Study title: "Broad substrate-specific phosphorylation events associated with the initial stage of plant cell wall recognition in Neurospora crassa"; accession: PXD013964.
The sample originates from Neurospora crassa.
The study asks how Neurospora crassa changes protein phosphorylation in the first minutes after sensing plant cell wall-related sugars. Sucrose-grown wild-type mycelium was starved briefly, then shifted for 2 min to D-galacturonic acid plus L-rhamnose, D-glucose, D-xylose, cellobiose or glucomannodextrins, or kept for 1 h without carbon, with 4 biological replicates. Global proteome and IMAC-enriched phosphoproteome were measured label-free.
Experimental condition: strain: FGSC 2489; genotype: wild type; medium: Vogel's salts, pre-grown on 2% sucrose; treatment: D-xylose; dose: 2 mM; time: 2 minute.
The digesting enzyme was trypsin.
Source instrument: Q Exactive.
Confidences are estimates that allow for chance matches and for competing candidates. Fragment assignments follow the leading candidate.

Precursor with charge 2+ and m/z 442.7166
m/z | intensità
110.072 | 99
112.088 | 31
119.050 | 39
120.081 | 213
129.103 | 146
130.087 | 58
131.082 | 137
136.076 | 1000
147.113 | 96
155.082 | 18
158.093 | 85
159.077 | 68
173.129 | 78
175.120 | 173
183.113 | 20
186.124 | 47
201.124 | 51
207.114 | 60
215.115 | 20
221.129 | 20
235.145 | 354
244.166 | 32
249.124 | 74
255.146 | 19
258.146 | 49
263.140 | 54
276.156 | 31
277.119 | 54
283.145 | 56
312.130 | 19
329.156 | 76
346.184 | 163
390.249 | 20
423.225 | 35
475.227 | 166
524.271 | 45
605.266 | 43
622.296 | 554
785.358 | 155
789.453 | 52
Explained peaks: 175.12 (y1); 346.18 (y3); 475.23 (y4); 622.30 (y5); 785.36 (y6); 263.14 (b2); 158.09 (y1-NH3); 215.12 (y2-NH3); 329.16 (y3-NH3); 605.27 (y5-NH3); 235.15 (a2); 249.12 (internal FE-CO); 277.12 (internal FE); 112.09 (immonium R-NH3); 120.08 (immonium F); 136.08 (immonium Y)
Peptide: VYFENGR
Posterior probability: 99%
Formula: C40H57N11O12
Cleavages seen: 5 of 6
Taxon: Neurospora crassa
Order taken from the database: N5-G6